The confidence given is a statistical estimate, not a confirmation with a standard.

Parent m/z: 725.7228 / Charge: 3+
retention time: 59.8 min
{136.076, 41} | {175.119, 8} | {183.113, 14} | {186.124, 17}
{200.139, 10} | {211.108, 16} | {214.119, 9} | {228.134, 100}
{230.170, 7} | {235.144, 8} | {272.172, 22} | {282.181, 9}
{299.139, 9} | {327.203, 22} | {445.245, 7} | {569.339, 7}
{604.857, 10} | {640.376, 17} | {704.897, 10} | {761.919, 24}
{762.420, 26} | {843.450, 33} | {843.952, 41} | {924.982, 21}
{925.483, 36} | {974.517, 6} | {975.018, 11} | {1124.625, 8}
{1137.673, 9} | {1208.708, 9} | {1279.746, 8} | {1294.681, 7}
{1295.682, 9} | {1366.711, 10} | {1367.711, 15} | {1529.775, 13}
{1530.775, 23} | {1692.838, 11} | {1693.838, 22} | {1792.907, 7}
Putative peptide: INVYYNEAAGNK(tmtpro)YVPR (0.99)
Error: +1.0 ppm
Intensity explained: 74%
Bond coverage: 11 of 15
Taxon: Mus musculus
Precursor neutral mass: 2174.147 Da
Residues the ladder does not order: I1-N2, G10-Y13
Peak identities:
- b2+, 228.134
- y12++ isotope, 843.952
- Y immonium, 136.076
- y13++ isotope, 925.483
- y12++, 843.450
- y11++ isotope, 762.420
- y11++, 761.919
- y2+, 272.172
- b3+, 327.203
- y13++, 924.982
- y3++, 186.124
- y9++, 640.376
- b2-NH3+, 211.108
- y14++ isotope, 975.018
- y10++, 704.897
- y8++, 604.857
- a2+, 200.139
- NV internal, 214.119
- y7+, 1137.673
- y8+, 1208.708
- y9+, 1279.746
- y1+, 175.119
- y7++, 569.339
- y14++, 974.517

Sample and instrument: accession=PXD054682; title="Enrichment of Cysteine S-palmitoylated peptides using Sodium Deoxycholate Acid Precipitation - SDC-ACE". The study covers Acyrthosiphon pisum and Mus musculus. Conditions of this sample: material: tissue membrane protein fraction (pooled TMT mix of six tissues); tmt channels: kidney, heart, brain, liver, brown adipose tissue, white adipose tissue (2 replicates each), tissue mixture; extract: SDC-ACE enriched de-palmitoylated peptides; method: TMTpro labelling, high pH RP fractionation, Orbitrap Exploris 480, HCD; fraction: high pH fraction 04. For digestion, trypsin was used. Ions fragmented via HCD.